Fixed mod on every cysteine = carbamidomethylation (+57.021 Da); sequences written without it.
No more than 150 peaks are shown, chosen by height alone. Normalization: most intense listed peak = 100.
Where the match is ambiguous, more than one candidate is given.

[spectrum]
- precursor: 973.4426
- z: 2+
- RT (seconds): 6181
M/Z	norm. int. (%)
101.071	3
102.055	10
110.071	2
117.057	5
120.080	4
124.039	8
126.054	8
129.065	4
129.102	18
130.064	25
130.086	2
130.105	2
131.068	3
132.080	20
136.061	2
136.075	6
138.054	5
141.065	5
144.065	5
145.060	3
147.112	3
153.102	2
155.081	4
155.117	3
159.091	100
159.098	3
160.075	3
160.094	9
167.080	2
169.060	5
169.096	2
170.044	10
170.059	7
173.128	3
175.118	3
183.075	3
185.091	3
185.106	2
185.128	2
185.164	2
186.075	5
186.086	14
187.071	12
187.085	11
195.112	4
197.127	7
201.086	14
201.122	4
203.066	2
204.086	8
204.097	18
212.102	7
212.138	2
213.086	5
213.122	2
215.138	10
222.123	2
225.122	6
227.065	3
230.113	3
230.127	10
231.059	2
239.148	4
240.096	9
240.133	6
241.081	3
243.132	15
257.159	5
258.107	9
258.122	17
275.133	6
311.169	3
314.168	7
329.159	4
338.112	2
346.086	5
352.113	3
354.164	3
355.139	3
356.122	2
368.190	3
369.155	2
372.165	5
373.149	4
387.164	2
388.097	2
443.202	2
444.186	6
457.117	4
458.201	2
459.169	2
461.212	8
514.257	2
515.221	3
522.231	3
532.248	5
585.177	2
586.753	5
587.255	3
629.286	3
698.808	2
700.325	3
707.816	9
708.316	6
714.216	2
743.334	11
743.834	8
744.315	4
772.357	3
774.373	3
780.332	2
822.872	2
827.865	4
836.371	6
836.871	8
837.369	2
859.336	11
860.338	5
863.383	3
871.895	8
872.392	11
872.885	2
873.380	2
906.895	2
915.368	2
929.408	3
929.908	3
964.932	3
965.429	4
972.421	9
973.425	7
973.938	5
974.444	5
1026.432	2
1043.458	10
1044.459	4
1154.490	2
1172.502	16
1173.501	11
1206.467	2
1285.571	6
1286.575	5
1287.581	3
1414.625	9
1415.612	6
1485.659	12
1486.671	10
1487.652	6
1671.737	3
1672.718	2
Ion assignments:
159.091,imm W
204.097,y2
258.122,internal-AW
1172.502,b10
243.132,internal-EL
186.086,y2-H2O
201.086,internal-AE
187.071,y2-NH3
1485.659,b13
872.392,b15²⁺ iso1
859.336,b7
743.334,b13²⁺
1173.501,b10 iso1
102.055,imm E
215.138,internal-EL-CO
1486.671,b13 iso1
230.127,internal-AW-CO
1043.458,b9
707.816,b12²⁺
1414.625,b12
160.094,imm W iso1
258.107,y3-NH3
461.212,y4
743.834,b13²⁺ iso1
836.871,b14²⁺ iso1
871.895,b15²⁺
314.168,internal-LAE
836.371,b14²⁺
1285.571,b11
240.133,b2-NH3
444.186,y4-NH3
275.133,y3
225.122,internal-EL-H2O
708.316,b12²⁺ iso1
860.338,b7 iso1
586.753,b10²⁺
532.248,y5
346.086,internal-DDD
372.165,internal-WAN
257.159,b2
1286.575,b11 iso1
744.315,b6
239.148,b2-H2O
827.865,b14-NH3²⁺
329.159,internal-AWA
1044.459,b9 iso1
515.221,y5-NH3
863.383,b15-NH3²⁺
1671.737,b14
587.255,b10²⁺ iso1
629.286,b5
368.190,b3-NH3
183.075,internal-AE-H2O
522.231,b9²⁺
101.071,imm Q
774.373,y7
1287.581,b11 iso2
387.164,internal-EAW
369.155,internal-EAW-H2O
837.369,b14²⁺ iso2
185.128,internal-LA
231.059,internal-DD
698.808,b12-H2O²⁺
1026.432,b9-NH3
443.202,y4-H2O
458.201,internal-EAWA
203.066,internal-DD-CO
872.885,b15²⁺ iso2
514.257,b4
873.380,b15²⁺ iso3
1154.490,b10-H2O
459.169,internal-DDDL
Possible identities:
- KQQEDDDLAELEAWANA: very high, 99%
Mods: none | Calculated mass: 1944.8701 Da | Intensity explained: 60% | Bonds covered: 12 of 16 | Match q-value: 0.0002 | Observed mass: 1944.871 Da | Residues whose order the peaks leave open: K1-Q2, Q3-E4, L8-A9, N16-A17

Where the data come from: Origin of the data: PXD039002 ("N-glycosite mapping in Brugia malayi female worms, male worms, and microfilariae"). Species sampled: Brugia malayi. Worm lysis in SDS/DTT, FASP trypsin digestion, optional Fbs1-GYR N-glycopeptide enrichment, PNGase F deglycosylation in 18O water; nanoLC C18 (Aurora 25 cm) 180 min gradient, Q Exactive, top-10 stepped-energy HCD, technical triplicates. Conditions of this sample: material: microfilariae; time: microfilariae; treatment: PNGase F deglycosylation in 18O water; extract: total tryptic peptides (no enrichment). Protein digestion was performed with trypsin. Spectra were acquired by HCD fragmentation; the instrument was Q Exactive.